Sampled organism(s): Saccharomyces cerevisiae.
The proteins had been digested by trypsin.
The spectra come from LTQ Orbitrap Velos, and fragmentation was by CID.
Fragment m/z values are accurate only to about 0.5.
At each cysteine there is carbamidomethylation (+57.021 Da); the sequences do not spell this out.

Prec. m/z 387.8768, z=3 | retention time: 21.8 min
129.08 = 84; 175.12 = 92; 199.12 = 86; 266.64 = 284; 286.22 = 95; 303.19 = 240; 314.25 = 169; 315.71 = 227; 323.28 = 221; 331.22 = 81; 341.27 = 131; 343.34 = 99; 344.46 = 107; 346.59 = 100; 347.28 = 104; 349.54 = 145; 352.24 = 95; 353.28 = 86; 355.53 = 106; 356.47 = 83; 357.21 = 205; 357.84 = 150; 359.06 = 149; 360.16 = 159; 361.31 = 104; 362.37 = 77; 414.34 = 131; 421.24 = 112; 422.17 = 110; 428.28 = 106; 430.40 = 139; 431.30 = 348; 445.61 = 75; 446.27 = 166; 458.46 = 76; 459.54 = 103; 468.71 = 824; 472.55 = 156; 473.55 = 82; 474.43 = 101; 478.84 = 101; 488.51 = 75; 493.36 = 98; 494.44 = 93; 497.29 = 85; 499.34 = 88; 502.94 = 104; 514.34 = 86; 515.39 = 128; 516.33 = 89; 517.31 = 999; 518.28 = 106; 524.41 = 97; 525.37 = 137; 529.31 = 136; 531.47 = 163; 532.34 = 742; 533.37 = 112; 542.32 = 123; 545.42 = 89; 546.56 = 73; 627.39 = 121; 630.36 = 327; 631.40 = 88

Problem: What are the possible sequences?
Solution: {"RMASAITQQR": 0.99}

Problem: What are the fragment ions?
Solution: 175.12 y1+, 286.22 y2-NH3+, 303.19 y2+, 315.71 b6++, 323.28 y5++, 331.22 a3+, 428.28 b4-H2O+, 430.40 b8++, 431.30 y3+, 446.27 b4+, 514.34 y4-H2O+, 517.31 b5+, 518.28 b5+ isotope, 532.34 y4+, 533.37 y4+ isotope, 630.36 b6+, 631.40 b6+ isotope

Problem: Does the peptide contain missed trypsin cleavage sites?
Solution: missed=1; after R1.

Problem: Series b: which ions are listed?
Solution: b4, b5, b6 and b8.